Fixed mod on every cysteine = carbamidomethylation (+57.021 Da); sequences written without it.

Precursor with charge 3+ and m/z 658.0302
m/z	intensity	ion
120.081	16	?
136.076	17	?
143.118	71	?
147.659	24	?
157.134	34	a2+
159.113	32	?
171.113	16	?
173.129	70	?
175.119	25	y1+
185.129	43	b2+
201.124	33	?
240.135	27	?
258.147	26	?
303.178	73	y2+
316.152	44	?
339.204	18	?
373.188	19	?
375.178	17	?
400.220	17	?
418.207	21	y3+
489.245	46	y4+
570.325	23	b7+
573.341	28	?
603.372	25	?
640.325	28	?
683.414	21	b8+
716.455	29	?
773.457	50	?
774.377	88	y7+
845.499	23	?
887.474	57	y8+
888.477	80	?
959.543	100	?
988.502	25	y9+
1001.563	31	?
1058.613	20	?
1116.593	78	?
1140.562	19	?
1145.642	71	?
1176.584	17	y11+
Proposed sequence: LAVSGAALLSTTLDGIADQR
Confidence: near certain
Modifications: none; Matched intensity: 31%; Bond coverage: 11 of 19; Protein match: Methionyl-tRNA formyltransferase (fmt, P9WND3); Position in protein: 169-188; Organism: Mycobacterium tuberculosis; Measured neutral mass: 1971.069 Da; Order taken from the database: L1-A2, V3-A7, S10-T11, D14-I16
Further peaks fit a co-eluting peptide: GISVNELLETIK (2+), giving b2+ 171.11, b3+ 258.15, y5+ 603.37, y6+ 716.46, y7+ 845.50, y8+ 959.54, y9+ 1058.61, y10+ 1145.64

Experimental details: The biological material was derived from Mycobacterium tuberculosis H37Rv. The study uses induction of the ribosome-stalling toxin VapC4 in Mycobacterium tuberculosis to find newly synthesized proteins and help annotate open reading frames. A vapC4 expression plasmid was induced (or not) with anhydrotetracycline in a parental strain and a vapBC4 deletion strain, and nascent proteins were labelled and enriched. The proteins were cleaved with trypsin. The mass spectrometer was Orbitrap Eclipse.